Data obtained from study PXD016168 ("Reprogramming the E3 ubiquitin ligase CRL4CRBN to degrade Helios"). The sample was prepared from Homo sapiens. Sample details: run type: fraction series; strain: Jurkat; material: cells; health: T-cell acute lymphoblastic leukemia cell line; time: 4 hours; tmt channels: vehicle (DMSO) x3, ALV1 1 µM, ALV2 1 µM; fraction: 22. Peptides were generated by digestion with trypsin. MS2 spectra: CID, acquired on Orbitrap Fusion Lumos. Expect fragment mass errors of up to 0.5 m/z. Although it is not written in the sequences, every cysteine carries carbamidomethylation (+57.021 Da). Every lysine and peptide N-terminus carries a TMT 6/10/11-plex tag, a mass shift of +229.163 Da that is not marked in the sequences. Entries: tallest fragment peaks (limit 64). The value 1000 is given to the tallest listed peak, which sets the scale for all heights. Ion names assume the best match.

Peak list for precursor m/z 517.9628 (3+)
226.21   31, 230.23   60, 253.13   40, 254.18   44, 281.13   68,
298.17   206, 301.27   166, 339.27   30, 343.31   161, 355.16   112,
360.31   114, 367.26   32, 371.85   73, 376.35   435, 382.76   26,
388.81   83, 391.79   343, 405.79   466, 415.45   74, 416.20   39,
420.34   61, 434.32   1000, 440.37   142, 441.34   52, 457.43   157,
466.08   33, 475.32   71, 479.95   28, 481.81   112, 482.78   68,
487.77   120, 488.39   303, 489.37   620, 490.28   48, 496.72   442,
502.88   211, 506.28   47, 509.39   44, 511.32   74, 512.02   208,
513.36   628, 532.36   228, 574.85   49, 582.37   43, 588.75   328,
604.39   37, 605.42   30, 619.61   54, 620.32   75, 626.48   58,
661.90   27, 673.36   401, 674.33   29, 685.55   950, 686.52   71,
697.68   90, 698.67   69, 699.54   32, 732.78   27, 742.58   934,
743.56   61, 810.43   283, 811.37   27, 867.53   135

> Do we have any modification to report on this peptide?
No modifications to list.

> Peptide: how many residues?
10 residues.

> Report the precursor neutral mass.
First m/z − 1.00728, then × 3: 1550.867 Da.

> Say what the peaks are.
| m/z | ion |
|---|---|
| 434.32 | b6^2 |
| 685.55 | y4 |
| 742.58 | y5 |
| 513.36 | b3 |
| 489.37 | y2 |
| 405.79 | b5^2 |
| 376.35 | y1 |
| 673.36 | b4 |
| 588.75 | b9^2 |
| 810.43 | b5 |
| 532.36 | b8^2 |
| 301.27 | b1 |
| 343.31 | y4^2 |
| 440.37 | y6^2 |
| 867.53 | b6 |
| 371.85 | y5^2 |
| 686.52 | y4 13C |
| 743.56 | y5 13C |
| 626.48 | y9^2 |
| 490.28 | y2 13C |
| 674.33 | b4 13C |
| 811.37 | b5 13C |

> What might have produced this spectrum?
* APDCHGPVLK (0.99)

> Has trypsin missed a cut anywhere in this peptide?
The peptide contains none.

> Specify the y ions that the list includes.
y1, y2, y4, y5, y6 and y9.